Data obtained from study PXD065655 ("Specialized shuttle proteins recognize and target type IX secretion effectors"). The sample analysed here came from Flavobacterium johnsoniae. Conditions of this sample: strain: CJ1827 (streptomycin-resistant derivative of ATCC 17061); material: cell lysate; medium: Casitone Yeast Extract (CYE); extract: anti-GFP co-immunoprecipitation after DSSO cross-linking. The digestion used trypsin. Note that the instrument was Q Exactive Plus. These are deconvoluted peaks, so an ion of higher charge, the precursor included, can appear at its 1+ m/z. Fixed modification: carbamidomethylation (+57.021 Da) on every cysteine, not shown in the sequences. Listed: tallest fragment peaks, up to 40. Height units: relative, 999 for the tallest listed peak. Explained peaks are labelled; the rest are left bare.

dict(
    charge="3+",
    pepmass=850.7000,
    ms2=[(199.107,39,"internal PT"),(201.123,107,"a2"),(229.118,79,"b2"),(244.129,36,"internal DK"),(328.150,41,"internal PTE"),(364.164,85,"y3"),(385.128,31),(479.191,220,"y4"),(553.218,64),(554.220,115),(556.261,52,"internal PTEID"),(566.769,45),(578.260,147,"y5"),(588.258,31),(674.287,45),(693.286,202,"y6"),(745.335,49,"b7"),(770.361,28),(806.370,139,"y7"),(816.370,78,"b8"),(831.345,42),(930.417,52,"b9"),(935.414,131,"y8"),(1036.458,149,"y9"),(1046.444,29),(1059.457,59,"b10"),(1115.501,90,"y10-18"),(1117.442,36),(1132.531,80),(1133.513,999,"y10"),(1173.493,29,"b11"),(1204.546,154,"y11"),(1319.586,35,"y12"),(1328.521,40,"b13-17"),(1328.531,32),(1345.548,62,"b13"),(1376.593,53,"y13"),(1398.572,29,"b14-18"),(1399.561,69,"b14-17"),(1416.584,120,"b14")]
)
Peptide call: VEDKSDAANENGDAPTEIDVN[+0.9840]GCK picked at isotope +1 (90%)
Mods: deamidation on N21 | Formula: C101H161N29O46S | Calculated monoisotopic mass: 2548.0871 Da | From protein: Conserved repeat domain protein (Fjoh_3952, A5FCV7) | Location: 3069-3092 | Protein's organism: Flavobacterium johnsoniae | Observed mass: 2549.078 Da (M+1 peak)